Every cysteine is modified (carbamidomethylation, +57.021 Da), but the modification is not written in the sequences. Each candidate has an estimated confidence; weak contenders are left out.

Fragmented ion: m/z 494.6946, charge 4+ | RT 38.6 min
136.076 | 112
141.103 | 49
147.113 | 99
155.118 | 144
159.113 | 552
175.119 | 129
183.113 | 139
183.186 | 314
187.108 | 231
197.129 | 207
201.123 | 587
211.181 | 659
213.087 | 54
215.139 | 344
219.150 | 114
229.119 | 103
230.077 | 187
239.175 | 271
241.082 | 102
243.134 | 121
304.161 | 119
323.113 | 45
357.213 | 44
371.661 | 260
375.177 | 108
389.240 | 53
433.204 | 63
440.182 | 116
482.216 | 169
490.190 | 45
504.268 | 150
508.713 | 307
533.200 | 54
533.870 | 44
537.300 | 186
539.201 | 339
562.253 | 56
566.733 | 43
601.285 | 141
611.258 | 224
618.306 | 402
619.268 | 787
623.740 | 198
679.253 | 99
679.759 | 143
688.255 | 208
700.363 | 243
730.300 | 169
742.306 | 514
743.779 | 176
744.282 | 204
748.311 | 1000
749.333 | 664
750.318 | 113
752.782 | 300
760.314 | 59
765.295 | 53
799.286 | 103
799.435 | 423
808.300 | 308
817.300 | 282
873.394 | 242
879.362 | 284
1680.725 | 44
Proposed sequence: GGDLEEEDDHHMEFCR (secure)
Mods: only the fixed ones
Formula: C79H114N24O32S2
Error: +1.0 ppm
Cleavages seen: 11 of 15
From protein: Chromodomain-helicase-DNA-binding protein 4 (CHD4, Q14839)
Order not fixed by the main ion series: G1-D3, F14-C15
Peak annotations:
175.119 → y1
482.216 → y3
611.258 → y4
742.306 → y5
371.661 → y5++
879.362 → y6
440.182 → y6++
508.713 → y7++
623.740 → y9++
688.255 → y10++
752.782 → y11++
817.300 → y12++
230.077 → b3
730.300 → b7
679.253 → y10-H2O++
679.759 → y10-NH3++
743.779 → y11-H2O++
744.282 → y11-NH3++
808.300 → y12-H2O++
490.190 → parent-H2O++++

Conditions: The sample analysed here came from Homo sapiens. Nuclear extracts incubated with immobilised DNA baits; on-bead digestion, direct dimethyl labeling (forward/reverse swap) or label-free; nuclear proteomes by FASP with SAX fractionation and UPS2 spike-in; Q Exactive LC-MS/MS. Sample details: material: peripheral blood mononuclear cell nuclear extract; treatment: none (nuclear proteome); extract: nuclear extract, FASP digest; method: label-free, SAX fractionation; fraction: SAX pH 3. Fragmentation: HCD.